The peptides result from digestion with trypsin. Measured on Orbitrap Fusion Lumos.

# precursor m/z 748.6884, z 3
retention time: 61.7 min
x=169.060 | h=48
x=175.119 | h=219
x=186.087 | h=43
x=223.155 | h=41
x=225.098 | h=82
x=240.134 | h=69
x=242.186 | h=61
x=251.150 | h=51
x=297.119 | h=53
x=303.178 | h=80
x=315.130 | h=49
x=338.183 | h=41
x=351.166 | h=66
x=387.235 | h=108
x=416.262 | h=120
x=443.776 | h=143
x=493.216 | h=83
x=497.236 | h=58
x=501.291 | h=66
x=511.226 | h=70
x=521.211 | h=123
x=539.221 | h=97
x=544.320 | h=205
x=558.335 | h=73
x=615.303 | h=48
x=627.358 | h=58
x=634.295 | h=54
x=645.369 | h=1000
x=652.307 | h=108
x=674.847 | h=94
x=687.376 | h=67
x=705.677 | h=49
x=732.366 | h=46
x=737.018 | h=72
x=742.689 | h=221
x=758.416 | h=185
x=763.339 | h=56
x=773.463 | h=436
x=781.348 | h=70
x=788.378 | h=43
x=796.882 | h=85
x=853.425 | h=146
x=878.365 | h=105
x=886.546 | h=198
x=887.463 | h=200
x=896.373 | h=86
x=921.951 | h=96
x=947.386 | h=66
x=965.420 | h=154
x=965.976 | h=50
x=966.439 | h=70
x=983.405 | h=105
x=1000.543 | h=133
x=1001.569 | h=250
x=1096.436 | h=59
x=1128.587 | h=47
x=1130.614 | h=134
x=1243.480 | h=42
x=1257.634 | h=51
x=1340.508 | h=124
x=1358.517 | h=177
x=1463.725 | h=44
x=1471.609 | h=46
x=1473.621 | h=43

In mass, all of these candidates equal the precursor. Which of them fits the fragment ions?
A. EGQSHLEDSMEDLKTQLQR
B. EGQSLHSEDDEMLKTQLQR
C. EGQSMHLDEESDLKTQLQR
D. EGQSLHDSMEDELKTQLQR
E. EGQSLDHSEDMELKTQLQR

Choice A, EGQSHLEDSMEDLKTQLQR. Series b and y, matched ions: 27 for A, 16 for B, 16 for C, 17 for D and 14 for E.

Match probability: 0.99
Fragment matches: y5 (645.369), y6 (773.463), y8 (1001.569), precursor-H2O+++ (742.689), y1 (175.119), y4 (544.320), y7 (886.546), b12 (1358.517), y14++ (853.425), y7++ (443.776), y9 (1130.614), b12-H2O (1340.508), b5-H2O (521.211), y3 (416.262), b6 (652.307), y6++ (387.235), b8-H2O (878.365), b9 (983.405), b5 (539.221), y15++ (921.951), y11++ (674.847), b8 (896.373), y13++ (796.882), int. SH (225.098), y2 (303.178), b7 (781.348), a5 (511.226), y8++ (501.291), int. LK (242.186), b10-H2O (1096.436), y5-H2O (627.358), b7-H2O (763.339), b6-H2O (634.295), b3-H2O (297.119), int. HL (251.150), y18+++ (705.677), b3 (315.130), b2-H2O (169.060), b13 (1471.609), y12++ (732.366), y12 (1463.725), int. GQ (186.087), b11 (1243.480), int. SHL (338.183), int. HL-CO (223.155)